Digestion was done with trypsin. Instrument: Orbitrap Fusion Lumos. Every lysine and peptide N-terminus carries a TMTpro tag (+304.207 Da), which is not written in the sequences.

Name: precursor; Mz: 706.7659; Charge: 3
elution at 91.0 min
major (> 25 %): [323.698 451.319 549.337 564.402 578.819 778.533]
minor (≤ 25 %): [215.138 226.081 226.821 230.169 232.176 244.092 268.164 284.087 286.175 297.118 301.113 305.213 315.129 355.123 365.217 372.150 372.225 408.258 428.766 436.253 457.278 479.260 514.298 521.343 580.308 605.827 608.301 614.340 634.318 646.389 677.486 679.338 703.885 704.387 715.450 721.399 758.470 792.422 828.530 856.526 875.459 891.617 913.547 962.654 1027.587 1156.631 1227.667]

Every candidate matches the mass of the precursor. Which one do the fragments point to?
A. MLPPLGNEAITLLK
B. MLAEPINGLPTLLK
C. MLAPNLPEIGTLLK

A
Matched b and y ions by option: 14 for A, 6 for B and 6 for C.

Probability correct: 0.99
Assigned peaks:
- 215.14: int. IT
- 226.08: int. NE-H2O
- 244.09: int. NE
- 268.16: int. PLG
- 286.18: int. AIT
- 297.12: int. NEA-H2O
- 301.11: int. GNE
- 305.21: intact tag
- 315.13: int. NEA
- 365.22: int. PPLG
- 372.15: int. GNEA
- 408.26: a1
- 436.25: b1
- 451.32: y1
- 479.26: int. PPLGN
- 521.34: a2
- 549.34: b2
- 564.40: y2
- 608.30: int. PPLGNE
- 646.39: b3
- 677.49: y3
- 778.53: y4
- 828.53: a5
- 856.53: b5
- 891.62: y5
- 913.55: b6
- 962.65: y6
- 1027.59: b7
- 1156.63: b8
- 1227.67: b9